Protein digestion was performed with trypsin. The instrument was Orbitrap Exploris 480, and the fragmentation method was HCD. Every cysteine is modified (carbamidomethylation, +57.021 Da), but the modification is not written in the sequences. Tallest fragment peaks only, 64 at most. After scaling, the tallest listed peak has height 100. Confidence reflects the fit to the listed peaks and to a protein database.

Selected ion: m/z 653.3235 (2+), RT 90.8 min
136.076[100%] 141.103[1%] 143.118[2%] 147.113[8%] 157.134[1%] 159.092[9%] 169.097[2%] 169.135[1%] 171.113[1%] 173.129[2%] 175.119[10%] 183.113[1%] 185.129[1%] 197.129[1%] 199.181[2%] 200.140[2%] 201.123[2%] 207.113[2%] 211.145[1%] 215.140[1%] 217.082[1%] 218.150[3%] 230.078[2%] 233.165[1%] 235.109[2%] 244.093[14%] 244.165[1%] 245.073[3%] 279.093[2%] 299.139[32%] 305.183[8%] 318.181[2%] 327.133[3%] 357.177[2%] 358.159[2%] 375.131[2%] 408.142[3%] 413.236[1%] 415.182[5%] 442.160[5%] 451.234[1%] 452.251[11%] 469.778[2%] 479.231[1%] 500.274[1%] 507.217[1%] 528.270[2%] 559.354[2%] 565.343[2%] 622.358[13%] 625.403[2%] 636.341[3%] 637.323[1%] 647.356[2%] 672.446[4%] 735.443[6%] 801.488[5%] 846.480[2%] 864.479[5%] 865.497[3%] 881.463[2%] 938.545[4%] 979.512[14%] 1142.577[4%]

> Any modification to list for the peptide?
Nope.

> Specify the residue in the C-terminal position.
K (lysine).

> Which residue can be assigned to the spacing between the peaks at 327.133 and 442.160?
Observed difference: 115.027. Matching residue: aspartate (D). Residue mass: 115.027.

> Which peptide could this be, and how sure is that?
YYDEIGIFSAK, probability 99%

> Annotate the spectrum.
mz,ion
136.076,Y immonium
299.139,a2
979.512,y9
622.358,y6
452.251,y4
147.113,y1
305.183,y3
735.443,y7
415.182,internal DEIG
442.160,b3
864.479,y8
1142.577,y10
218.150,y2
327.133,b2
408.142,internal YDE
207.113,internal FS-CO
143.118,internal IG-CO
201.123,y2-NH3
200.140,y2-H2O
846.480,y8-H2O
235.109,internal FS
318.181,internal GIF
171.113,internal IG

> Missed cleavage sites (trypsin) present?
No site was missed.

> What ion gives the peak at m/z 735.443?
The ion at m/z 735.443 is y7, corresponding to the last 7 residues (IGIFSAK), charge 1+.

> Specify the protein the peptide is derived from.
phosphoinositide 5-phosphatase (A0A8R2HQL2), residues 366 to 376.

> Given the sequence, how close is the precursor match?
The theoretical m/z is 653.3217, which gives an error of +2.7 ppm.